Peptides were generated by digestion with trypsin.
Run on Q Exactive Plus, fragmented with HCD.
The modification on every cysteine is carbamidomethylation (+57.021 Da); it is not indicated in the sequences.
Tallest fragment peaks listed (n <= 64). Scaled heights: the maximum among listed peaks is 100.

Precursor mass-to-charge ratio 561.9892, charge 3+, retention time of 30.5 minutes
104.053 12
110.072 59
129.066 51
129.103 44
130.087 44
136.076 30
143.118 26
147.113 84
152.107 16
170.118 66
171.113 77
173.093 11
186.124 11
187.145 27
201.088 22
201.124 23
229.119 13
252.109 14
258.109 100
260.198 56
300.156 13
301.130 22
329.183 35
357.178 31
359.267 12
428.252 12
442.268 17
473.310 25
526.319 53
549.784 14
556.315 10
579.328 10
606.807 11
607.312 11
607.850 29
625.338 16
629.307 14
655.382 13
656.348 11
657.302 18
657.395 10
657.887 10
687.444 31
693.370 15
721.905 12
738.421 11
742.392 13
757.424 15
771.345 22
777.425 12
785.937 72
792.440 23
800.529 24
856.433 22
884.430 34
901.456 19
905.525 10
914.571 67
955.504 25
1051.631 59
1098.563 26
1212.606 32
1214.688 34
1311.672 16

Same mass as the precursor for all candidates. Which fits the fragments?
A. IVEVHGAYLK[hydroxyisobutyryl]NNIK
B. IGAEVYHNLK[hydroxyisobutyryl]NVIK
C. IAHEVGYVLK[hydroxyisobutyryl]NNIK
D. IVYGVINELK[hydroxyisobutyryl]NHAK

Chosen: B (IGAEVYHNLK[hydroxyisobutyryl]NVIK). The matched b and y ions number 3 for A, 16 for B, 5 for C and 2 for D.

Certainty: 90%
Peak assignments:
110.07 immonium H
129.07 internal GA
129.10 y1-H2O
130.09 y1-NH3
136.08 immonium Y
143.12 a2
147.11 y1
171.11 b2
173.09 internal AE-CO
201.09 internal AE
201.12 internal EV-CO
229.12 internal EV
252.11 internal HN
258.11 internal GAE
260.20 y2
300.16 internal AEV
301.13 internal YH
329.18 internal K[hydroxyisobutyryl]N
357.18 internal GAEV
359.27 y3
428.25 internal K[hydroxyisobutyryl]NV
442.27 internal NLK[hydroxyisobutyryl]
473.31 y4
526.32 y8^2
556.32 parent-NH3^3
579.33 internal HNLK[hydroxyisobutyryl]
607.85 y9^2
687.44 y5
721.91 y11^2
757.42 y12^2
777.43 y13-NH3^2
785.94 y13^2
800.53 y6
856.43 a8
884.43 b8
914.57 y7
1051.63 y8
1214.69 y9